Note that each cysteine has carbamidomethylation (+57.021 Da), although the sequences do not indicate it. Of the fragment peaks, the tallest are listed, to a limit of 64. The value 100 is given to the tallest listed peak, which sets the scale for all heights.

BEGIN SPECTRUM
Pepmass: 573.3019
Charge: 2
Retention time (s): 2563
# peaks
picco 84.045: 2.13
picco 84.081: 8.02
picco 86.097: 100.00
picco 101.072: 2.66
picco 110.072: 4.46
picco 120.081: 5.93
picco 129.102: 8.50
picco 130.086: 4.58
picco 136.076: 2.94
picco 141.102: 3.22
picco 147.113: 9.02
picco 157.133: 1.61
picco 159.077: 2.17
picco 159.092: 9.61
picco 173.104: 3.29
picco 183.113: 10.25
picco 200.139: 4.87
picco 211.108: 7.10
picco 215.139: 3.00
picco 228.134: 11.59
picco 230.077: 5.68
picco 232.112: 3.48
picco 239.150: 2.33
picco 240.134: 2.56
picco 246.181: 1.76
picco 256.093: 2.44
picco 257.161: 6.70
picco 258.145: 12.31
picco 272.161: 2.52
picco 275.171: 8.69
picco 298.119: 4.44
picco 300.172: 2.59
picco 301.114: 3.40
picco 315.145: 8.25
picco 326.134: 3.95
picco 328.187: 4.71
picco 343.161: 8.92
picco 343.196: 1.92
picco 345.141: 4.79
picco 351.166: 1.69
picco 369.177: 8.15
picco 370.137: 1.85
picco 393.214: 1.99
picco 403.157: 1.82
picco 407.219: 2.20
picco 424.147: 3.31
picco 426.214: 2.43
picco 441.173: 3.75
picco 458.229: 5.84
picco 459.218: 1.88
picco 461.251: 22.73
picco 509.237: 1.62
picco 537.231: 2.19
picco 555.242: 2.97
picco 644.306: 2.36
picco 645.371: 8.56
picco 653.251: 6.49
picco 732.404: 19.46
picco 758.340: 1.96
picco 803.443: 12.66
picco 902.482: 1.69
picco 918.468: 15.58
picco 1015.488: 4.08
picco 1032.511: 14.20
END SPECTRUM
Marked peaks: y1 +K (147.11), y2 +Q (275.17), y3 +W (461.25), y5 +AL (645.37), y6 +S (732.40), y7 +A (803.44), y8 +D (918.47), y9 +N (1032.51), b2 +IN (228.13), b3 +D (343.16), y1-H2O (129.10), y1-NH3 (130.09), y2-H2O (257.16), y2-NH3 (258.15), y9-NH3 (1015.49), b2-NH3 (211.11), b3-NH3 (326.13), b6-NH3 (555.24), a2 (200.14), internal-AS (159.08), internal-ND (230.08), internal-SAL (272.16), internal-LW (300.17), internal-NDA (301.11), internal-WQ (315.15), internal-ASAL (343.20), internal-DASA (345.14), imm(Q-NH3) (84.05), imm(K-NH3) (84.08), imm(L/I) (86.10), imm(Q) (101.07), imm(W) (159.09)
Sequence: INDASALWQK (prob. 99%)
Modifications: none
Mass error: +1.4 ppm
Bond coverage: 8 of 9
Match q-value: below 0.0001
Residues the ladder does not order: A6-L7

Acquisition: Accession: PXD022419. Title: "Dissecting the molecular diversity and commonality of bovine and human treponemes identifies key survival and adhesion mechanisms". Sample details: organism: Treponema phagedenis; material: cell pellet. The digestion used trypsin. Instrument of acquisition: Q Exactive.